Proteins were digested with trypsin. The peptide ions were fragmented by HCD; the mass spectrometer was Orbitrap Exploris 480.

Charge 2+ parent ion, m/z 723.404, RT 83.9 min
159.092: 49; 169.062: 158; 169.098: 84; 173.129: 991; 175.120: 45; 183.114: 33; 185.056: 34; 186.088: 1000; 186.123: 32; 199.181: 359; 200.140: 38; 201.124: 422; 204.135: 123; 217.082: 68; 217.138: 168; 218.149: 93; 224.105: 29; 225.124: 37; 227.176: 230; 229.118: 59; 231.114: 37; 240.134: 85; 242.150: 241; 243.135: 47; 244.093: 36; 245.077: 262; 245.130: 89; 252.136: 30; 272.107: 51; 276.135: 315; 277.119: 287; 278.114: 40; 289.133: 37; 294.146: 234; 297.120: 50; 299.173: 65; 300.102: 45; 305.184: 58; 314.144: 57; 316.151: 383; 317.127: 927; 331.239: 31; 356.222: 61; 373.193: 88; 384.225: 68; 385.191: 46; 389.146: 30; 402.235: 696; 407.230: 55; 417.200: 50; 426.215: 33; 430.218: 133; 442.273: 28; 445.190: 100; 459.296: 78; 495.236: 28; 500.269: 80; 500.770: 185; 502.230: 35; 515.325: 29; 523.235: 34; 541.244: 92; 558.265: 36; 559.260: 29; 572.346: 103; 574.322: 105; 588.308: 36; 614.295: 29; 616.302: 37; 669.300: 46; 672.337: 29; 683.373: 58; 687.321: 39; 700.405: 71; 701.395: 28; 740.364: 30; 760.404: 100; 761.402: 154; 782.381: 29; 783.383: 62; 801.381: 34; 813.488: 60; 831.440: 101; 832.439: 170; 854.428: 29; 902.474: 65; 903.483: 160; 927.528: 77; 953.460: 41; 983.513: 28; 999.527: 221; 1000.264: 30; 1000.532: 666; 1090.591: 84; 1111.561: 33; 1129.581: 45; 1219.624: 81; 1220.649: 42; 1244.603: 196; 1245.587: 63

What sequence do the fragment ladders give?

From precursor m/z 723.404 and charge 2+, the neutral mass comes to 1444.793 Da.

y series read C-terminus first; origin at water plus a proton (19.018):
y2 204.135: +185.117 = a gap that may be G + K (this step gives no order)
y3 305.184: +101.049 = T
y4 402.235: +97.051 = P
y5 515.325: +113.090 = L/I
y6 572.346: +57.021 = G
y7 700.405: +128.059 = Q
y8 813.488: +113.083 = L/I
y9 927.528: +114.040 = N
y10 1090.591: +163.063 = Y
y11 1219.624: +129.033 = E
Beyond the last y ion, up to the whole peptide (MH+): 226.18 = tentatively L/I + L/I

b ladder, starting at 1.007 for a proton, read from the N-terminus:
b2 227.176: +226.169 = tentatively L/I + L/I
b3 356.222: +129.046 = E

Sequence with mass gaps: <gap 226.169>EYNLQGLPT<gap 185.117>. L = Leu or Ile.

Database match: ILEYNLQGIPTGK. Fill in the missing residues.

The gap of 226.169 is IL, calculated 226.168.
The gap of 185.117 is GK, calculated 185.116.
Whole peptide: calculated 1444.793 Da, measured 1444.793.

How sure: 0.99
Peak annotations: 186.12 -> y2-H2O; 199.18 -> a2; 204.14 -> y2; 227.18 -> b2; 305.18 -> y3; 356.22 -> b3; 384.23 -> y4-H2O; 402.24 -> y4; 515.33 -> y5; 572.35 -> y6; 616.30 -> b5-NH3; 683.37 -> y7-NH3; 700.41 -> y7; 813.49 -> y8; 927.53 -> y9; 1090.59 -> y10; 1219.62 -> y11
Further peaks fit a co-eluting peptide: SLDEPAAWDQLAK (2+, m/z 722.36): 201.12 -> b2; 218.15 -> y2; 316.15 -> b3; 331.24 -> y3; 459.30 -> y4; 574.32 -> y5; 760.40 -> y6; 831.44 -> y7; 902.47 -> y8; 999.53 -> y9